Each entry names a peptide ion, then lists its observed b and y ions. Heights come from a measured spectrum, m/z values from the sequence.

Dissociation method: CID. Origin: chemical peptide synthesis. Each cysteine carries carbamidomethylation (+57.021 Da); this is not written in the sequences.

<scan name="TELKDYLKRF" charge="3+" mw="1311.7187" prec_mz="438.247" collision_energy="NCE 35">
<productMz>166.086 225.645 231.098 282.187 294.155 322.187 344.182 363.719 421.232 432.229 450.282 472.277 485.279 496.277 541.821 563.366 574.327 587.304 606.343 726.430 750.367 841.457 863.451 991.546</productMz>
<rel>8.78 2.09 18.08 1.47 1.84 3.43 1.86 76.42 10.46 37.01 15.64 1.71 28.98 0.36 100.00 3.69 8.15 19.13 6.77 1.94 2.13 5.05 0.28 0.05</rel>
<ion>"y1" "y3(2+)" "b2" "y4(2+)" "b5(2+)" "y2" "b3" "y5(2+)" "y6(2+)" "b7(2+)" "y3" "b4" "y7(2+)" "b8(2+)" "y8(2+)" "y4" "b9(2+)" "b5" "y9(2+)" "y5" "b6" "y6" "b7" "b8"</ion>
</scan>

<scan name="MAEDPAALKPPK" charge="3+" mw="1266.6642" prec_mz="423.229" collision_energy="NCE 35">
<productMz>147.113 171.113 203.085 235.160 244.166 291.702 327.221 332.127 341.218 362.739 411.266 447.154 464.234 468.779 469.313 512.760 533.301 544.207 561.287 568.819 582.397 615.244 653.434 686.281 724.472 799.365 821.524 927.460 936.551 1065.594</productMz>
<rel>0.74 0.03 8.40 0.30 0.31 0.54 0.98 1.71 4.35 0.15 27.78 4.31 0.25 11.86 11.86 0.55 50.15 1.39 1.05 100.00 1.88 1.47 1.87 1.24 0.17 0.75 1.02 0.15 0.13 0.04</rel>
<ion>"y1" "y3(2+)" "b2" "y4(2+)" "y2" "y5(2+)" "y6(2+)" "b3" "y3" "y7(2+)" "y8(2+)" "b4" "b9(2+)" "y9(2+)" "y4" "b10(2+)" "y10(2+)" "b5" "b11(2+)" "y11(2+)" "y5" "b6" "y6" "b7" "y7" "b8" "y8" "b9" "y9" "y10"</ion>
</scan>

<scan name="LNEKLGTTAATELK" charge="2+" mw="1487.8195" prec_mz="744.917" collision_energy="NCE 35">
<productMz>228.134 260.197 357.177 367.208 389.239 429.240 446.243 464.759 485.272 490.287 500.277 502.785 561.324 566.832 598.356 615.322 631.354 632.361 655.377 671.864 688.375 733.409 756.425 834.457 857.473 891.478 928.510 999.547 1004.562 1100.595 1132.657 1229.637 1261.700 1342.721 1375.743</productMz>
<rel>3.36 6.69 12.18 0.57 2.07 0.83 0.40 0.42 10.55 6.26 1.32 1.04 6.33 19.20 38.01 3.88 17.93 10.86 6.76 3.06 16.27 10.23 3.03 13.81 3.28 100.00 3.35 4.75 69.58 2.80 11.42 12.93 4.42 9.12 0.20</rel>
<ion>"b2" "y2" "b3" "y7(2+)" "y3" "b8(2+)" "y9(2+)" "b9(2+)" "b4" "y4" "b10(2+)" "y10(2+)" "y5" "y11(2+)" "b5" "b12(2+)" "y12(2+)" "y6" "b6" "b13(2+)" "y13(2+)" "y7" "b7" "y8" "b8" "y9" "b9" "b10" "y10" "b11" "y11" "b12" "y12" "b13" "y13"</ion>
</scan>

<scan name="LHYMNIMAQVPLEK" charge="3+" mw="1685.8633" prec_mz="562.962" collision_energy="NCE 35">
<productMz>195.123 243.650 251.150 273.131 276.155 293.184 330.152 357.213 386.694 389.239 392.732 414.214 452.214 458.252 486.292 487.733 514.794 545.254 551.762 571.816 585.361 601.296 637.336 649.823 659.297 706.365 713.419 718.867 772.381 784.456 787.397 903.422 915.497 974.459 1028.581 1102.517 1142.624 1201.586</productMz>
<rel>1.74 1.23 0.46 0.16 0.68 0.54 0.75 4.17 7.83 0.81 13.85 5.05 21.53 14.45 29.13 47.44 2.71 100.00 12.90 0.22 19.62 29.13 2.85 2.93 4.73 5.22 25.39 2.39 30.69 42.36 1.10 13.16 6.41 2.85 0.15 1.00 0.08 0.15</rel>
<ion>"y3(2+)" "y4(2+)" "b2" "b4(2+)" "y2" "y5(2+)" "b5(2+)" "y6(2+)" "b6(2+)" "y3" "y7(2+)" "b3" "b7(2+)" "y8(2+)" "y4" "b8(2+)" "y9(2+)" "b4" "b9(2+)" "y10(2+)" "y5" "b10(2+)" "y11(2+)" "b11(2+)" "b5" "b12(2+)" "y6" "y12(2+)" "b6" "y7" "y13(2+)" "b7" "y8" "b8" "y9" "b9" "y10" "b10"</ion>
</scan>

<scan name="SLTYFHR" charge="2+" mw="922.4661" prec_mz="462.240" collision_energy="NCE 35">
<productMz>175.119 201.123 302.171 312.178 362.182 418.724 459.246 612.303 622.310 723.357 749.362 836.441</productMz>
<rel>13.75 19.51 14.34 16.94 88.72 12.74 1.15 1.19 49.63 100.00 7.66 0.21</rel>
<ion>"y1" "b2" "b3" "y2" "y5(2+)" "y6(2+)" "y3" "b5" "y4" "y5" "b6" "y6"</ion>
</scan>

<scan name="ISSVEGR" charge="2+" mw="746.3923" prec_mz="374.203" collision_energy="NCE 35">
<productMz>175.119 201.123 232.140 274.145 288.155 361.183 387.224 460.251 516.266 547.283 573.288 634.315</productMz>
<rel>26.25 48.39 6.84 5.96 4.97 25.42 2.82 21.83 4.97 100.00 0.35 29.25</rel>
<ion>"y1" "b2" "y2" "y5(2+)" "b3" "y3" "b4" "y4" "b5" "y5" "b6" "y6"</ion>
</scan>

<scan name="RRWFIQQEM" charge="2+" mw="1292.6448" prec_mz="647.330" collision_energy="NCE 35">
<productMz>279.101 313.210 323.682 380.224 407.159 444.254 499.289 508.283 535.218 569.279 572.804 759.441 795.371 887.500 981.450 1015.558 1137.551 1144.601</productMz>
<rel>2.14 6.74 2.61 1.81 2.69 11.52 9.99 21.70 2.49 0.48 100.00 4.64 1.08 3.40 5.59 1.01 2.59 0.17</rel>
<ion>"y2" "b2" "b4(2+)" "b5(2+)" "y3" "b6(2+)" "b3" "b7(2+)" "y4" "y8(2+)" "b8(2+)" "b5" "y6" "b6" "y7" "b7" "y8" "b8"</ion>
</scan>

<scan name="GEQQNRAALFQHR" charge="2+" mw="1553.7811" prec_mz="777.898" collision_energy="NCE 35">
<productMz>312.178 315.130 357.170 386.217 428.207 440.236 443.188 484.749 556.807 557.231 558.283 587.305 620.837 684.866 690.842 700.389 713.333 749.387 771.426 784.370 842.463 855.407 968.491 998.564 1115.559 1240.666 1243.618 1368.724 1380.677</productMz>
<rel>1.90 1.04 0.53 3.18 0.60 3.86 0.89 0.51 3.23 3.23 0.60 7.67 2.33 80.13 5.78 9.18 100.00 6.01 5.41 1.40 14.29 3.89 6.81 0.27 8.35 0.13 14.26 0.13 27.71</rel>
<ion>"y2" "b3" "b6(2+)" "y6(2+)" "b8(2+)" "y3" "b4" "b9(2+)" "y9(2+)" "b5" "b10(2+)" "y4" "y10(2+)" "y11(2+)" "b12(2+)" "y5" "b6" "y12(2+)" "y6" "b7" "y7" "b8" "b9" "y8" "b10" "y10" "b11" "y11" "b12"</ion>
</scan>

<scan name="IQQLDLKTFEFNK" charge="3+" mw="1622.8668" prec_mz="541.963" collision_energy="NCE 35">
<productMz>242.150 261.156 269.137 342.671 370.208 393.195 408.224 420.253 457.243 483.293 513.785 537.267 571.298 598.320 627.840 684.335 691.869 711.404 755.899 785.383 839.499 913.478 940.546 1026.562 1141.589 1254.673</productMz>
<rel>14.90 0.29 0.04 0.70 4.39 1.31 2.62 0.34 2.82 2.38 60.21 0.58 5.15 17.31 13.48 17.69 100.00 2.19 10.35 5.82 0.69 0.63 0.44 0.45 0.43 0.12</rel>
<ion>"b2" "y2" "y4(2+)" "y5(2+)" "b3" "y6(2+)" "y3" "b7(2+)" "y7(2+)" "b4" "y8(2+)" "y4" "y9(2+)" "b5" "y10(2+)" "y5" "y11(2+)" "b6" "y12(2+)" "y6" "b7" "y7" "b8" "y8" "y9" "y10"</ion>
</scan>

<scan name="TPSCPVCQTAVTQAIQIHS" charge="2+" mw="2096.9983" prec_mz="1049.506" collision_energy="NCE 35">
<productMz>356.193 446.170 484.251 534.296 543.223 584.820 597.336 642.292 668.373 728.864 778.398 796.431 802.322 826.925 897.479 930.381 950.456 996.547 996.985 998.983 1031.428 1067.584 1102.466 1168.632 1201.534 1296.691 1302.582 1430.640 1456.721 1501.677 1555.790 1614.761 1652.842 1742.820 1812.873 1855.904 1899.905</productMz>
<rel>3.33 14.69 16.99 1.73 5.14 0.59 17.25 17.66 24.29 4.35 4.88 13.20 4.91 33.13 100.00 13.28 23.95 73.54 73.54 19.67 80.37 26.00 11.55 30.59 43.09 15.95 8.80 10.61 42.09 11.42 3.72 29.13 56.10 9.37 2.36 21.95 6.10</rel>
<ion>"y3" "b4" "y4" "y10(2+)" "b5" "y11(2+)" "y5" "b6" "y6" "y13(2+)" "y14(2+)" "y7" "b7" "y15(2+)" "y8" "b8" "y17(2+)" "y9" "b18(2+)" "y18(2+)" "b9" "y10" "b10" "y11" "b11" "y12" "b12" "b13" "y13" "b14" "y14" "b15" "y15" "b16" "y16" "b17" "y17"</ion>
</scan>

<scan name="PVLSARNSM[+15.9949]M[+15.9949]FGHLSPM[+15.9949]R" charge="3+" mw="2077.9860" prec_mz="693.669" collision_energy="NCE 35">
<productMz>197.128 310.165 310.213 322.154 378.695 397.245 407.205 413.233 419.207 468.282 480.740 486.750 506.239 554.257 560.268 619.323 624.383 633.802 662.313 728.312 730.842 738.426 756.382 787.384 806.363 813.404 825.458 830.900 841.882 885.398 941.940 952.944 960.472 972.493 991.474 1107.507 1119.529 1254.543 1266.597 1323.618 1455.618 1460.677</productMz>
<rel>2.76 5.11 5.11 4.26 14.05 4.48 3.38 1.09 14.38 1.92 3.18 4.52 41.04 8.49 16.48 44.17 13.26 11.08 40.87 8.98 57.13 10.10 18.59 38.87 11.35 23.34 18.99 22.67 21.01 32.15 100.00 12.02 6.14 4.09 23.75 2.88 5.12 0.47 4.07 5.31 0.66 0.41</rel>
<ion>"b2" "y5(2+)" "b3" "y2" "y6(2+)" "b4" "y7(2+)" "b8(2+)" "y3" "b5" "y8(2+)" "b9(2+)" "y4" "y9(2+)" "b10(2+)" "y5" "b6" "b11(2+)" "b12(2+)" "y12(2+)" "b13(2+)" "b7" "y6" "b14(2+)" "y13(2+)" "y7" "b8" "b15(2+)" "y14(2+)" "y15(2+)" "y16(2+)" "b17(2+)" "y8" "b9" "y17(2+)" "y9" "b10" "y10" "b11" "b12" "y12" "b13"</ion>
</scan>

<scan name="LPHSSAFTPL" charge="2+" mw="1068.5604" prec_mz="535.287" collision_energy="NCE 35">
<productMz>211.144 229.155 297.156 330.202 348.203 370.690 421.214 435.235 469.740 477.271 478.745 522.267 548.308 593.304 635.340 722.372 740.373 841.420 859.431 938.473 956.484</productMz>
<rel>0.80 72.90 0.25 12.00 1.69 1.11 12.30 3.09 81.10 3.92 11.40 2.37 0.49 4.64 0.58 3.10 14.10 100.00 0.67 4.71 2.74</rel>
<ion>"b2" "y2" "b6(2+)" "y3" "b3" "b7(2+)" "b8(2+)" "b4" "b9(2+)" "y4" "y9(2+)" "b5" "y5" "b6" "y6" "y7" "b7" "b8" "y8" "b9" "y9"</ion>
</scan>